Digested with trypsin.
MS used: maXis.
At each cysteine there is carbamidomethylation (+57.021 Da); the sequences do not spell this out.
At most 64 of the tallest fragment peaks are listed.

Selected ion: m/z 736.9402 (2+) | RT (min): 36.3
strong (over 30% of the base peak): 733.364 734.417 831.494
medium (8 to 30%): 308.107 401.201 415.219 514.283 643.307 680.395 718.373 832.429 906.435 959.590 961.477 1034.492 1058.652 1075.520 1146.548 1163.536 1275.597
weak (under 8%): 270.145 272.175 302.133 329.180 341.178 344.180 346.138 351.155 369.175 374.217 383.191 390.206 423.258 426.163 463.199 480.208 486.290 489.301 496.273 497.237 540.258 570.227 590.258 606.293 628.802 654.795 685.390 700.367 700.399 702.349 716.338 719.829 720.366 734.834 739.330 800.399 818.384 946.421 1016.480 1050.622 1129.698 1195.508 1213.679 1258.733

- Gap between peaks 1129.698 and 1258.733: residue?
  Spacing 129.035 -> glutamate (E), residue mass 129.043.

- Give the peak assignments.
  [(423.258, "y3 +YIK"), (831.494, "y7"), (959.590, "y8 +K"), (1058.652, "y9 +V"), (1129.698, "y10 +A"), (1258.733, "y11 +E"), (680.395, "y12++ +T"), (344.180, "b3 +ITE"), (415.219, "b4 +A"), (514.283, "b5 +V"), (1050.622, "b10"), (1213.679, "b11 +Y"), (496.273, "b5-H2O"), (486.290, "a5"), (302.133, "int. TEA"), (401.201, "int. TEAV"), (685.390, "int. PPTLYI")]

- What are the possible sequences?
  ITEAVKPPTLYIK
Chance of being right: 0.99